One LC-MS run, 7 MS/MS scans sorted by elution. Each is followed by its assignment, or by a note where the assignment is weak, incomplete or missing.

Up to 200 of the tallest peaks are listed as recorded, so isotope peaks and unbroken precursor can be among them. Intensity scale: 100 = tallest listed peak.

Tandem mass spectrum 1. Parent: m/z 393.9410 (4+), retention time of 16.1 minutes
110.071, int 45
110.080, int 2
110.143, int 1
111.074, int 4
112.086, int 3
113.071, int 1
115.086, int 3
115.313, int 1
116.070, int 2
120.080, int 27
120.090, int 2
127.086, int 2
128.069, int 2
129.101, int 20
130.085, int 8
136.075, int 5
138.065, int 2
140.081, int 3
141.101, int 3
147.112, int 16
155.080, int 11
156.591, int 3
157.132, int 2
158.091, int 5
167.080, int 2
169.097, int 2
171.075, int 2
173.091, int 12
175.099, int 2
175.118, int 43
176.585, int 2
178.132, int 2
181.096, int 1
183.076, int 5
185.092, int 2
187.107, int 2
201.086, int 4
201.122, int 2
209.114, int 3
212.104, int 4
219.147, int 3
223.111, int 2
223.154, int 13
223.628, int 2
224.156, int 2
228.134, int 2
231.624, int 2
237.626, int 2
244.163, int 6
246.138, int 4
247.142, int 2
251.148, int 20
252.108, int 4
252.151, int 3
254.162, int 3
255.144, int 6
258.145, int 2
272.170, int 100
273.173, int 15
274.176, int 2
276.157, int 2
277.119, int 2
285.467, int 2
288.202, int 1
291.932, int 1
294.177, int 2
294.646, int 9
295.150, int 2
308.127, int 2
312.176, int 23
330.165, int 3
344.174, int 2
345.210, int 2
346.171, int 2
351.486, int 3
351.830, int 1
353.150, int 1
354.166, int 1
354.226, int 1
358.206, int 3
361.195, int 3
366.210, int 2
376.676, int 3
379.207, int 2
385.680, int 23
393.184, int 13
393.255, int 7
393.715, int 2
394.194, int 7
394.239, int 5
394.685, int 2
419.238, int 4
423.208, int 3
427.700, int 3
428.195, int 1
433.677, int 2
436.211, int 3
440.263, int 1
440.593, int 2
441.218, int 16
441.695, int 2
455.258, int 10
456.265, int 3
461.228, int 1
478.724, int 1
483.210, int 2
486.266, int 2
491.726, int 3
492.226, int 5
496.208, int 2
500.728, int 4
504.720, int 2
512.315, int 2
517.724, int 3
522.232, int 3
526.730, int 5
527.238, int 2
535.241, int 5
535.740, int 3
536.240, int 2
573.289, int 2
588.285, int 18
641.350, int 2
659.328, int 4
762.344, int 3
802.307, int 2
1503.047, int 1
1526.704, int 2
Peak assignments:
110.071: immonium H
111.074: immonium H isotope
112.086: immonium R-NH3
158.091: y_1-NH3
169.097: int SV-H2O
175.118: y_1
187.107: int SV
223.111: b_4-NH3++
223.154: a_2
224.156: a_2 isotope
231.624: b_4++
251.148: b_2
252.108: int NH
252.151: b_2 isotope
255.144: y_2-NH3
272.170: y_2
273.173: y_2 isotope
274.176: y_2 2nd isotope
361.195: b_3-H2O
379.207: b_3
441.695: b_8-NH3++
486.266: y_4
491.726: b_9-H2O++
492.226: b_9-NH3++
500.728: b_9++
535.241: b_10-H2O++
535.740: b_10-H2O++ isotope
536.240: b_10-H2O++ 2nd isotope
573.289: y_5
762.344: b_7
What it could be:
  HLQT[Dehydrated]GENHTSVDPR, 70%
  HLQTGE[Dehydrated]NHTSVDPR, 10%
  HLQTGENHT[Dehydrated]SVDPR, 10%
Observed mass: 1571.735 Da

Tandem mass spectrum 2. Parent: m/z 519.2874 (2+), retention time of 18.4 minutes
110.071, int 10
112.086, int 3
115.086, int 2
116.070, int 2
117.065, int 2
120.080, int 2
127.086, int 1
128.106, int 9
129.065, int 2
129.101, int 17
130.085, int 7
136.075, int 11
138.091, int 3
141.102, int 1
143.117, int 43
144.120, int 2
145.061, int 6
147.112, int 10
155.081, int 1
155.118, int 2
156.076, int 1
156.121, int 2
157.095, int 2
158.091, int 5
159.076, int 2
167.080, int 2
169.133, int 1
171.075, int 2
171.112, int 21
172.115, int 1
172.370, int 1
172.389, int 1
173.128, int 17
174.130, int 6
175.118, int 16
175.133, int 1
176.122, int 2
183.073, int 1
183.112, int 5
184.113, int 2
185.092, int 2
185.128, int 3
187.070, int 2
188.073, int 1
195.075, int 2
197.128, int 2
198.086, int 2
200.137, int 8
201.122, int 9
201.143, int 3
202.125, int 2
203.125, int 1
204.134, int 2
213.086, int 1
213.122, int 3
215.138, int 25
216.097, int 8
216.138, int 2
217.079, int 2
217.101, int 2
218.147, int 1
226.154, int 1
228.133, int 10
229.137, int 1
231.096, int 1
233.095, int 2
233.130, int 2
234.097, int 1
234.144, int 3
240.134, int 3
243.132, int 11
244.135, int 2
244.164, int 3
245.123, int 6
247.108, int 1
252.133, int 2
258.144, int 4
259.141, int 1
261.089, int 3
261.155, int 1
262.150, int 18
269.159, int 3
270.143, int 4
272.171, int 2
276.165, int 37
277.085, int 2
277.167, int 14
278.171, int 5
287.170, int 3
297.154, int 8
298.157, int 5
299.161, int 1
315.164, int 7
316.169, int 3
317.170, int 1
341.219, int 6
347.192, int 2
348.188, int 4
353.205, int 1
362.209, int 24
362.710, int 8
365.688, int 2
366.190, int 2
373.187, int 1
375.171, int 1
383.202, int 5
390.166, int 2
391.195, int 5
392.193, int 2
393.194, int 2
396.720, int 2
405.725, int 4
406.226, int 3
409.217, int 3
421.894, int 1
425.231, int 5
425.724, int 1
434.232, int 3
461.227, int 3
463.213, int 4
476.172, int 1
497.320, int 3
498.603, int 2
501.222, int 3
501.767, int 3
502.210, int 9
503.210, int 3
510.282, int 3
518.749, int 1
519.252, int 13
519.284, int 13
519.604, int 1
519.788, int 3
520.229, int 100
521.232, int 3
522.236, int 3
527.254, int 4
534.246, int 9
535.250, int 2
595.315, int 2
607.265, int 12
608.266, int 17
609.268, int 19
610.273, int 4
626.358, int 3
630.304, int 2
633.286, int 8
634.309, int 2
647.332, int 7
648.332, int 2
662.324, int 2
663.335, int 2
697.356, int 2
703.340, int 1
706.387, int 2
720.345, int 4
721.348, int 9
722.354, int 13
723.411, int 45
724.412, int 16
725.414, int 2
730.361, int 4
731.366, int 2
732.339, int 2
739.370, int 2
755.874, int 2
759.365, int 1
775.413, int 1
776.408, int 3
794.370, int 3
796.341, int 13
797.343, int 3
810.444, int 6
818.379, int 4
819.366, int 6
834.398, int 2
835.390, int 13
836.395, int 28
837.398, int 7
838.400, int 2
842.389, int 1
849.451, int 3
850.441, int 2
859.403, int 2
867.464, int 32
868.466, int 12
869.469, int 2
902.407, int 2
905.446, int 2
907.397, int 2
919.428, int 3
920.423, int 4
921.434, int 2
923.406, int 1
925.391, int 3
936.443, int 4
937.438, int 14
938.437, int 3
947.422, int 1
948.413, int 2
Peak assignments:
112.086: immonium R-NH3
129.101: y_1-H2O
130.085: y_1-NH3
143.117: a_2
144.120: a_2 isotope
147.112: y_1
171.112: b_2
172.115: b_2 isotope
200.137: a_3
226.154: y_2-H2O
228.133: b_3
229.137: b_3 isotope
240.134: int LGS-H2O
244.164: y_2
258.144: int LGS
287.170: a_4
297.154: b_4-H2O
315.164: b_4
316.169: b_4 isotope
341.219: y_3
353.205: y_6-H2O++
362.209: y_6++
362.710: y_6++ isotope
383.202: int PER
396.720: y_7-H2O++
405.725: y_7++
406.226: y_7++ isotope
425.231: y_8-H2O++
425.724: y_8-NH3++
434.232: y_8++
497.320: y_4
510.282: precursor-H2O++
519.284: precursor++
519.788: precursor++ isotope
626.358: y_5
697.356: b_7
706.387: y_6-NH3
723.411: y_6
724.412: y_6 isotope
725.414: y_6 2nd isotope
776.408: b_8-H2O
810.444: y_7
849.451: y_8-H2O
850.441: y_8-NH3
867.464: y_8
868.466: y_8 isotope
869.469: y_8 2nd isotope
What it could be:
  GLGSPERPPK, 99%
Chemical formula: C45H76N14O14
Calculated mass: 1036.5665 Da
Bond coverage: 8 of 9
Observed mass: 1036.560 Da

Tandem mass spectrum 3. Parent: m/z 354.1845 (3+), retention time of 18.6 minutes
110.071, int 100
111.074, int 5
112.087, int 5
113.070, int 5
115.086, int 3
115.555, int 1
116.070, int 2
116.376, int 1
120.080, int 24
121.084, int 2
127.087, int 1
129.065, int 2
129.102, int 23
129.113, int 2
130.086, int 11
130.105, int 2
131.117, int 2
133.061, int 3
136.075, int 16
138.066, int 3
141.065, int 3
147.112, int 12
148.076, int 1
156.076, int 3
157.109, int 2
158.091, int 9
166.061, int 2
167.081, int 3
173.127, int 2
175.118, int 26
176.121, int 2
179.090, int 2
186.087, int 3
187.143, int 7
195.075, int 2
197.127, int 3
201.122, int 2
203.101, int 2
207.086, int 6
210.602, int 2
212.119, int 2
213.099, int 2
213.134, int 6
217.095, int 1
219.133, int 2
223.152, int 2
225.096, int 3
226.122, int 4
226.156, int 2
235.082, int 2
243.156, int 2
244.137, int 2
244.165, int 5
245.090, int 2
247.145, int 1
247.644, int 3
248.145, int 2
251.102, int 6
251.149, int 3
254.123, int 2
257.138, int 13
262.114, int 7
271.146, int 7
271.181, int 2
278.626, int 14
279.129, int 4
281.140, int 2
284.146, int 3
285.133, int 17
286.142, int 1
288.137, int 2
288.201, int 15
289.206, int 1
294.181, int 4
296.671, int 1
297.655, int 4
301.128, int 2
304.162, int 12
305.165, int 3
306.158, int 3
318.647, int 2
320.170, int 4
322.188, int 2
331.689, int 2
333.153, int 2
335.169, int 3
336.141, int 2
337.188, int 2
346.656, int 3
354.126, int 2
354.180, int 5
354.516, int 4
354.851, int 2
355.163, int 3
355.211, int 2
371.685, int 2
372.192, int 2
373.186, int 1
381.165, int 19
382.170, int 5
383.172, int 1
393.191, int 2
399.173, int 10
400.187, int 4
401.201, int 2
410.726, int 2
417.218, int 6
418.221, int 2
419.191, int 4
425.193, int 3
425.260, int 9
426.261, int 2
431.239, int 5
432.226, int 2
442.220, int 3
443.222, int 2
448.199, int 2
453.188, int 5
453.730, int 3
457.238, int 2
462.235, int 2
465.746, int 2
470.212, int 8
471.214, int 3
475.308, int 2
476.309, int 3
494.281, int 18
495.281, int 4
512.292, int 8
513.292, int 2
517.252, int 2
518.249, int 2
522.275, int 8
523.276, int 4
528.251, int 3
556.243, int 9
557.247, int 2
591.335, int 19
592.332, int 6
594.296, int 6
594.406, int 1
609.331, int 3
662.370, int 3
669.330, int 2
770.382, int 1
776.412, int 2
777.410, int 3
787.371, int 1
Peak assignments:
110.071: immonium H
111.074: immonium H isotope
112.087: immonium R-NH3
120.080: immonium F
121.084: immonium F isotope
129.113: immonium R
157.109: y_1-H2O
158.091: y_1-NH3
167.081: int PS[Dehydrated]
175.118: y_1
176.121: y_1 isotope
179.090: int S[Dehydrated]H-CO
186.087: int NA
207.086: int S[Dehydrated]H
213.134: y_3++
223.152: int HI-CO
247.644: y_4++
248.145: y_4++ isotope
251.149: int HI
257.138: a_2
285.133: b_2
288.201: y_2
289.206: y_2 isotope
318.647: b_6++
320.170: int S[Dehydrated]HI
331.689: y_6++
333.153: int FNA
381.165: b_3-H2O
382.170: b_3-H2O isotope
383.172: b_3-H2O 2nd isotope
399.173: b_3
425.260: y_3
426.261: y_3 isotope
442.220: a_4
453.188: b_4-NH3
453.730: y_8-NH3++
470.212: b_4
471.214: b_4 isotope
494.281: y_4
495.281: y_4 isotope
591.335: y_5
662.370: y_6
776.412: y_7
What it could be:
  HFNAPS[Dehydrated]HIR, 90%
Chemical formula: C48H69N17O11
Calculated mass: 1059.5362 Da
Bond coverage: 7 of 8
Observed mass: 1059.532 Da

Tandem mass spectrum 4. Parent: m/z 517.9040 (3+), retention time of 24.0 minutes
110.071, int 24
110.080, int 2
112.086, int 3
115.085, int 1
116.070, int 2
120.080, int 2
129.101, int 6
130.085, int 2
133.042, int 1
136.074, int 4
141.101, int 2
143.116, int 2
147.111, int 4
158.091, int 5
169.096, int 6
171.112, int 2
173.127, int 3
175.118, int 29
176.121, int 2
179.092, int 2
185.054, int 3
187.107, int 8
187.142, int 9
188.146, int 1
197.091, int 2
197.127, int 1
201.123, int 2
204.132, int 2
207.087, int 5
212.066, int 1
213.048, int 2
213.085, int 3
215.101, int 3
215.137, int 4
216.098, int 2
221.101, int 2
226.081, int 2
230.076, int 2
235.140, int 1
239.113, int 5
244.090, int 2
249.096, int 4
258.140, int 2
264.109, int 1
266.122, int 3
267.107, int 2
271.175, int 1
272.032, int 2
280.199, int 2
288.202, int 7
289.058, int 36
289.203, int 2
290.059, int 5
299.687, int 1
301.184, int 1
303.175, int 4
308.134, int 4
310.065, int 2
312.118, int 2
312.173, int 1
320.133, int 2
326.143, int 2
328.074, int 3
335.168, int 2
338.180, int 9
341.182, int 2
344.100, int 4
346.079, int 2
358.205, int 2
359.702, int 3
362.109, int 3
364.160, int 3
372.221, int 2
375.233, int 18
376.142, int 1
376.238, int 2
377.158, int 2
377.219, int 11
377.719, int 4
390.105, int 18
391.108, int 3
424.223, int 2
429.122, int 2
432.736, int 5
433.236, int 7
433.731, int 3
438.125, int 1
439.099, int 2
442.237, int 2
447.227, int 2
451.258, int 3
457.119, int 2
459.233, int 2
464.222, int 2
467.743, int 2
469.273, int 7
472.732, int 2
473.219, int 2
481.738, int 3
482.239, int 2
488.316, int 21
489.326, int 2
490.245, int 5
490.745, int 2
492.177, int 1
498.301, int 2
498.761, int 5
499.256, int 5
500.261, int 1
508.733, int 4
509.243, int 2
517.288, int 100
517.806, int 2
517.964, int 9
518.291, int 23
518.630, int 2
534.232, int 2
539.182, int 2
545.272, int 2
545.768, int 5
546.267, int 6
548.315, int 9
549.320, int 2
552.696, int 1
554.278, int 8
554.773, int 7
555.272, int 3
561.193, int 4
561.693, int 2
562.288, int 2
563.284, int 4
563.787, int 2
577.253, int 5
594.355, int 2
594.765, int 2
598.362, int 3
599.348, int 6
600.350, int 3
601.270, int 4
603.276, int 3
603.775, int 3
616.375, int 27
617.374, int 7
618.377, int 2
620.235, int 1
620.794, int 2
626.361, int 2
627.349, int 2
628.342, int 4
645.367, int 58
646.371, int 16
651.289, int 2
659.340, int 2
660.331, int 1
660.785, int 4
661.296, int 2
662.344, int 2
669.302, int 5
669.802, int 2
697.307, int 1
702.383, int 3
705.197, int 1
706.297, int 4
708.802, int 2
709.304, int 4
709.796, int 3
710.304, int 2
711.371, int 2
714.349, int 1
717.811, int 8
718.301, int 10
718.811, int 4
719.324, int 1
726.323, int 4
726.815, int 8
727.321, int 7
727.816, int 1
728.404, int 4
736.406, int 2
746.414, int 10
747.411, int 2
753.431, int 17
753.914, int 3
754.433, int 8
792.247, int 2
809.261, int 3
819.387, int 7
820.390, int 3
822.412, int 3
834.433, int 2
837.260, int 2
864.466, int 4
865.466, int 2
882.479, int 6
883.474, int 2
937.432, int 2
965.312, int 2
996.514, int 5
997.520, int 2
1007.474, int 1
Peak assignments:
110.071: immonium H
112.086: immonium R-NH3
158.091: y_1-NH3
173.127: int LS-CO
175.118: y_1
176.121: y_1 isotope
185.054: int DN[Ammonia-loss]-CO
187.107: a_2
197.091: b_2-H2O
201.123: int LS
213.048: int DN[Ammonia-loss]
215.101: b_2
216.098: int EN-CO
226.081: int EN-H2O
239.113: int EH-CO
244.090: int EN
249.096: int EH-H2O
266.122: int HQ
267.107: int EH
271.175: y_2-NH3
288.202: y_2
289.203: y_2 isotope
299.687: y_5-H2O++
312.118: b_3
328.074: int DN[Ammonia-loss]D
358.205: y_3-NH3
375.233: y_3
376.238: y_3 isotope
377.219: y_6++
377.719: y_6++ isotope
432.736: y_7-H2O++
457.119: int DN[Ammonia-loss]DE
488.316: y_4
490.245: y_8-NH3++
490.745: y_8-NH3++ isotope
498.761: y_8++
554.278: y_9-H2O++
554.773: y_9-NH3++
555.272: y_9-NH3++ isotope
563.284: y_9++
563.787: y_9++ isotope
598.362: y_5-H2O
599.348: y_5-NH3
600.350: y_5-NH3 isotope
616.375: y_5
617.374: y_5 isotope
618.377: y_5 2nd isotope
620.794: y_10++
660.785: y_11-NH3++
669.302: y_11++
669.802: y_11++ isotope
717.811: y_12-H2O++
718.301: y_12-NH3++
726.815: y_12++
727.321: y_12++ isotope
727.816: y_12++ 2nd isotope
736.406: y_6-NH3
753.431: y_6
754.433: y_6 isotope
864.466: y_7-H2O
865.466: y_7-H2O isotope
882.479: y_7
883.474: y_7 isotope
996.514: y_8
997.520: y_8 isotope
What it could be:
  VDN[Ammonia-loss]DENEHQLSLR, 70%
  none of these, 30%
Observed mass: 1550.690 Da

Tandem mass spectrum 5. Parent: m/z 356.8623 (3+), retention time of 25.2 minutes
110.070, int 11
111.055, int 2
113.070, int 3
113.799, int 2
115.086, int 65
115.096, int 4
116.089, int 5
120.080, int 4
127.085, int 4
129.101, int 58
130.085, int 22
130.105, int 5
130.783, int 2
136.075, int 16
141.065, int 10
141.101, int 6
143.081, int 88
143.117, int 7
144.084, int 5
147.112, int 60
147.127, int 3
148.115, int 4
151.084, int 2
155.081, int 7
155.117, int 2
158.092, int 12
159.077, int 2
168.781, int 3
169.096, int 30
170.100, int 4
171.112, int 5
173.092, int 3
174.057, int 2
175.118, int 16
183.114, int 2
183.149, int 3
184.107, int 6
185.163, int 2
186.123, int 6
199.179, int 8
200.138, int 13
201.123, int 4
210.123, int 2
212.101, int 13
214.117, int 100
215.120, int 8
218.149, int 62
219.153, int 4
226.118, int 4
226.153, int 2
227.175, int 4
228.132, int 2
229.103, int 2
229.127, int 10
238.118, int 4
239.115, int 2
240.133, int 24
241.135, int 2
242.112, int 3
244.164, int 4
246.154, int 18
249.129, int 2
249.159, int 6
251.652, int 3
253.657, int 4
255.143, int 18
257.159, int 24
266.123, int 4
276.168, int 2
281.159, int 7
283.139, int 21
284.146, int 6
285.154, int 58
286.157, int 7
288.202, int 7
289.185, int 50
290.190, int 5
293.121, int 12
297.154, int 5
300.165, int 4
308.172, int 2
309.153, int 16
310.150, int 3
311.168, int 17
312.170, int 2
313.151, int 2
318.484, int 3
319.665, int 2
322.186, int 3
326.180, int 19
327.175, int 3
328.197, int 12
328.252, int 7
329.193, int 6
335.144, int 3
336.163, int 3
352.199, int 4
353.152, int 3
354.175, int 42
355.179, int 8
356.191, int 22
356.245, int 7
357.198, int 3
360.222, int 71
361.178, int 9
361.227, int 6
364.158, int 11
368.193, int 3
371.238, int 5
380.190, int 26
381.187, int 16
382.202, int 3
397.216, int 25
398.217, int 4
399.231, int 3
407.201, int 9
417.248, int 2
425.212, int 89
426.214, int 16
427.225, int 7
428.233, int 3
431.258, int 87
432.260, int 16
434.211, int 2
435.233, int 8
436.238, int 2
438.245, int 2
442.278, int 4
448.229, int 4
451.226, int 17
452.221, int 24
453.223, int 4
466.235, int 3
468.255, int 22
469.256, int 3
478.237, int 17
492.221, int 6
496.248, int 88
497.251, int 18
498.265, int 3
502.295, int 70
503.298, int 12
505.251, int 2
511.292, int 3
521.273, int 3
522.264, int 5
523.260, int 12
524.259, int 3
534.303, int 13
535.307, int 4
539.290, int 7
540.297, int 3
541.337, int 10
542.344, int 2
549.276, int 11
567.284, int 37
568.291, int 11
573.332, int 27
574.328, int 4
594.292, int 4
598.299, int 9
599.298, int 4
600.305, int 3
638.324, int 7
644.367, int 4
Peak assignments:
127.085: a_2
129.101: y_1-H2O
130.085: y_1-NH3
130.105: y_1-H2O isotope
147.112: y_1
148.115: y_1 isotope
155.081: b_2
200.138: y_2-H2O
201.123: y_2-NH3
218.149: y_2
219.153: y_2 isotope
226.118: b_3
255.143: a_4
283.139: b_4
289.185: y_3
290.190: y_3 isotope
356.191: precursor+++
380.190: b_5
399.231: y_4-H2O
417.248: y_4
448.229: y_10-NH3++
451.226: b_6
522.264: b_7
What it could be:
  GPAGPAAQQAAK via the M+2 peak, 90%
Chemical formula: C45H75N15O15
Calculated mass: 1065.5567 Da
Bond coverage: 10 of 11
Observed mass: 1067.565 Da (M+2 peak)

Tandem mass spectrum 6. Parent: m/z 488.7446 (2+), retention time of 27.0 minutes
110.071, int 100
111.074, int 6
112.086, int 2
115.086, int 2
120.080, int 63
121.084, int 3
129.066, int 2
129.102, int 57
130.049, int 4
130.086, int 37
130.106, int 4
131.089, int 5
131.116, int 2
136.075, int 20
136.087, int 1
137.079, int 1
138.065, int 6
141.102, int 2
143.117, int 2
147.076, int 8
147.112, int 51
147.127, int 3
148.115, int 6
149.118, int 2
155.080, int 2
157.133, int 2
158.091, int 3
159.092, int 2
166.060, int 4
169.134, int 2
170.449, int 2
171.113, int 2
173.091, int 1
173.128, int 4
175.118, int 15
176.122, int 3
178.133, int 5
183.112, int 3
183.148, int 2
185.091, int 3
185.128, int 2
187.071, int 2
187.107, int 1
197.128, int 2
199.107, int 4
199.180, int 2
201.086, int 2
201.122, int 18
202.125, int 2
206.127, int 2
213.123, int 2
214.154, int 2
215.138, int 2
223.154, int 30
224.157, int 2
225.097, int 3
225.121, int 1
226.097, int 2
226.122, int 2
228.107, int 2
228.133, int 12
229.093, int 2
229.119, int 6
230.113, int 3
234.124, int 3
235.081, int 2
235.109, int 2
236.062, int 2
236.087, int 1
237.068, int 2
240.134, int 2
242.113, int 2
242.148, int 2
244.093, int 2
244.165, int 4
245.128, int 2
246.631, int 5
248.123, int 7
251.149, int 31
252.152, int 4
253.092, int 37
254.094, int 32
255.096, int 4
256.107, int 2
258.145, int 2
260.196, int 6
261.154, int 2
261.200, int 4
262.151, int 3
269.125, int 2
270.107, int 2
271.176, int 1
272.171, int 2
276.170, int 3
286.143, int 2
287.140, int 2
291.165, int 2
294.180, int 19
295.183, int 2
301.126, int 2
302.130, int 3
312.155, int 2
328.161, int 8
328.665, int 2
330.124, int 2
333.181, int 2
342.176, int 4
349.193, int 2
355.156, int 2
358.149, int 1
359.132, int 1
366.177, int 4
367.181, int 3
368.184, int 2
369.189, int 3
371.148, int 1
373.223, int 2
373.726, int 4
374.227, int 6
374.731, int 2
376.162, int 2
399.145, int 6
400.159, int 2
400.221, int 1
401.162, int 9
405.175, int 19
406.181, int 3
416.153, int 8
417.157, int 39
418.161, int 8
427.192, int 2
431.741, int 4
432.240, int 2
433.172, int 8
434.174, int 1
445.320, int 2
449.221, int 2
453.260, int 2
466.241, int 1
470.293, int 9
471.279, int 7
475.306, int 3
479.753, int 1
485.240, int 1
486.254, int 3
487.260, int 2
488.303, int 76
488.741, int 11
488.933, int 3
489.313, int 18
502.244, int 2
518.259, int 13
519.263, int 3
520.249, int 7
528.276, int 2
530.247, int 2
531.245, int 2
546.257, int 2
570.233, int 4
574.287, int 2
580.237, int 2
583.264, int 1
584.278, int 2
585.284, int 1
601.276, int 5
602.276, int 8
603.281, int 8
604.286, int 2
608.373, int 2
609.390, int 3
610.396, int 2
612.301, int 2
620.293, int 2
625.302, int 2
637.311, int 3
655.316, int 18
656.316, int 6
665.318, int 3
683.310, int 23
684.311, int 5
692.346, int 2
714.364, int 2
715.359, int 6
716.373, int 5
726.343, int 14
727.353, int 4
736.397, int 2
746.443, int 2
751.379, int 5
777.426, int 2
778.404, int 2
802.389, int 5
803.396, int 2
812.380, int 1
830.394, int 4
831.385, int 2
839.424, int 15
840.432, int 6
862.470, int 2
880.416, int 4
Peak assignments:
110.071: immonium H
111.074: immonium H isotope
120.080: immonium F
121.084: immonium F isotope
129.102: y_1-H2O
130.086: y_1-NH3
130.106: y_1-H2O isotope
131.089: y_1-NH3 isotope
136.075: immonium Y
137.079: immonium Y isotope
147.112: y_1
148.115: y_1 isotope
149.118: y_1 2nd isotope
169.134: int LT[Dehydrated]-CO
187.071: int DA
197.128: int LT[Dehydrated]
223.154: a_2
224.157: a_2 isotope
251.149: b_2
252.152: b_2 isotope
270.107: int T[Dehydrated]DA
276.170: y_2-H2O
294.180: y_2
295.183: y_2 isotope
312.155: int LT[Dehydrated]D
433.172: int T[Dehydrated]DAY
434.174: int T[Dehydrated]DAY isotope
520.249: b_5
528.276: y_4
655.316: a_6
656.316: a_6 isotope
683.310: b_6
684.311: b_6 isotope
726.343: y_6
839.424: y_7
840.432: y_7 isotope
What it could be:
  HLT[Dehydrated]DAYFK, 50%
  HLTD[Dehydrated]AYFK, 40%
Observed mass: 975.475 Da

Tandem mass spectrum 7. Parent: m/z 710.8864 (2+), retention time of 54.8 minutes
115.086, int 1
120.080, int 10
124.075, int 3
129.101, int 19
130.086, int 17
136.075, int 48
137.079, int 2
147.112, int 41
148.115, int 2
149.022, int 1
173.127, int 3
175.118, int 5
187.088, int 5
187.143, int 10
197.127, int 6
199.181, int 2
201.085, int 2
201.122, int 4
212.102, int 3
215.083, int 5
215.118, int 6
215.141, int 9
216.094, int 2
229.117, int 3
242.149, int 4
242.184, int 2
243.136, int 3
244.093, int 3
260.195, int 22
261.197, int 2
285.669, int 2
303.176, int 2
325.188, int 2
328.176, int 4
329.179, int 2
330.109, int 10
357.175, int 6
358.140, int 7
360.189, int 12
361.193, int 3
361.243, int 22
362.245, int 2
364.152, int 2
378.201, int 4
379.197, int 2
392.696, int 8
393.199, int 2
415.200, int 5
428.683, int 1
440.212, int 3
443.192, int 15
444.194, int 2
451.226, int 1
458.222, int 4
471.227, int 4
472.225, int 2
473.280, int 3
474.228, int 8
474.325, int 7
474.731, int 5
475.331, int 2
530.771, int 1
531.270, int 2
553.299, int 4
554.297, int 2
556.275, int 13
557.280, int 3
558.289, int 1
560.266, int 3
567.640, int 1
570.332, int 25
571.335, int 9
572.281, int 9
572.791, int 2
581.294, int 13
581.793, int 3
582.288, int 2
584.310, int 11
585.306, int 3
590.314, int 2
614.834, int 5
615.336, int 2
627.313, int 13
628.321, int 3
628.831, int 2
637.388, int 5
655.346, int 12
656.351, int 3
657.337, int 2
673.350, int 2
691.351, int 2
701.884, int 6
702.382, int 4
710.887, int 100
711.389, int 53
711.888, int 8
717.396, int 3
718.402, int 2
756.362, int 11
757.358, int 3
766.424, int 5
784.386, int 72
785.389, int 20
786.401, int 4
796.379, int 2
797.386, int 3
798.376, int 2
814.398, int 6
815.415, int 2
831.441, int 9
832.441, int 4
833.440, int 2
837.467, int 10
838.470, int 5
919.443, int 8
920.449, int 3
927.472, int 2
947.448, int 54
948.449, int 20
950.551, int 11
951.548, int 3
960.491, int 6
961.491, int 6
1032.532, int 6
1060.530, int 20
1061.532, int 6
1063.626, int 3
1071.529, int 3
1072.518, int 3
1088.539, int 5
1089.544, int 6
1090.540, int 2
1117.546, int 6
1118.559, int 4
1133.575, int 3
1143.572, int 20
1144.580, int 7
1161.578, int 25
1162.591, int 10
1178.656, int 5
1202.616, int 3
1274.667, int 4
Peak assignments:
129.101: y_1-H2O
130.086: y_1-NH3
136.075: immonium Y
137.079: immonium Y isotope
147.112: y_1
148.115: y_1 isotope
197.127: b_2-CH4SO
201.085: int AE
242.184: y_2-H2O
260.195: y_2
261.197: y_2 isotope
358.140: b_3
360.189: int YLT-H2O
361.193: int YLT-H2O isotope
361.243: y_3
362.245: y_3 isotope
378.201: int YLT
471.227: b_4
474.325: y_4
475.331: y_4 isotope
584.310: b_5
637.388: y_5
655.346: b_6
656.351: b_6 isotope
701.884: precursor-H2O++
702.382: precursor-H2O++ isotope
710.887: precursor++
711.389: precursor++ isotope
711.888: precursor++ 2nd isotope
766.424: y_6
784.386: b_7
785.389: b_7 isotope
837.467: y_7
838.470: y_7 isotope
947.448: b_8
948.449: b_8 isotope
950.551: y_8
951.548: y_8 isotope
1032.532: a_9
1060.530: b_9
1061.532: b_9 isotope
1063.626: y_9
1143.572: b_10-H2O
1144.580: b_10-H2O isotope
1161.578: b_10
1162.591: b_10 isotope
1274.667: b_11
What it could be:
  M[Oxidation]LD[Dehydrated]ILAEYLTIK, 55%
  none of these, 45%
Observed mass: 1419.758 Da

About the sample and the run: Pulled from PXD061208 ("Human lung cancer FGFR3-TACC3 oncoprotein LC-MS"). Sample: Homo sapiens. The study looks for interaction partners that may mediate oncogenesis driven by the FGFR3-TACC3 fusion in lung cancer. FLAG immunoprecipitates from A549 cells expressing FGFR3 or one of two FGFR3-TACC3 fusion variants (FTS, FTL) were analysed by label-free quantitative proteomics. Sample details: strain: A549; material: cell lysate immunoprecipitate; extract: anti-FLAG immunoprecipitation. Proteins were subjected to digestion with trypsin. Instrument = Orbitrap Exploris 480; fragmentation = HCD.